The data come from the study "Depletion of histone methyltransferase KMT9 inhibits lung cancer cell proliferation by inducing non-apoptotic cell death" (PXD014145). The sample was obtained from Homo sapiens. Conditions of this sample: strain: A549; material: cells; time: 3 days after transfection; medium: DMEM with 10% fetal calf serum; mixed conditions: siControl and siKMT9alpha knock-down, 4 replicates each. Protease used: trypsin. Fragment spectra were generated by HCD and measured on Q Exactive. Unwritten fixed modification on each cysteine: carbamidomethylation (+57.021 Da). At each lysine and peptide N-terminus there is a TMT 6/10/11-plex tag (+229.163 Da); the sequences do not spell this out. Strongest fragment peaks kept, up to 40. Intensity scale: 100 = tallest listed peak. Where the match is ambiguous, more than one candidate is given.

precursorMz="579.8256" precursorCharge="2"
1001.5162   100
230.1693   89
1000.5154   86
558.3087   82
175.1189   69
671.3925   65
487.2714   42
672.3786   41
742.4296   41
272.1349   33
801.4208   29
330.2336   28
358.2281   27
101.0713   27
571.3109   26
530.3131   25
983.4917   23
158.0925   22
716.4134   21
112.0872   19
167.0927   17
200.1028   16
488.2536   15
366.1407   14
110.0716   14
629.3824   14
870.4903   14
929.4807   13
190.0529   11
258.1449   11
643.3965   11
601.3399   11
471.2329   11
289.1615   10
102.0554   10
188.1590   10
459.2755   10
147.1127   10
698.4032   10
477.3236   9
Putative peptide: QEAIAQNR
Probability: 0.99
Mods: only the fixed ones
Precursor error: +0.9 ppm
Intensity explained: 68%
Bonds covered: 7 of 7
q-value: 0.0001
Protein's organism: Homo sapiens
Order not shown by the fragments: none
Labelled peaks: 175.1189: y1 | 289.1615: y2 | 488.2536: y4 | 601.3399: y5 | 672.3786: y6 | 801.4208: y7 | 358.2281: b1 | 487.2714: b2 | 558.3087: b3 | 671.3925: b4 | 742.4296: b5 | 870.4903: b6 | 158.0925: y1-NH3 | 272.1349: y2-NH3 | 471.2329: y4-NH3 | 330.2336: a1 | 459.2755: a2 | 530.3131: a3 | 643.3965: a4 | 571.3109: p-NH3(2+) | 200.1028: AQ internal | 101.0713: Q immonium | 102.0554: E immonium | 112.0872: R-NH3 immonium | 230.1693: cleaved tag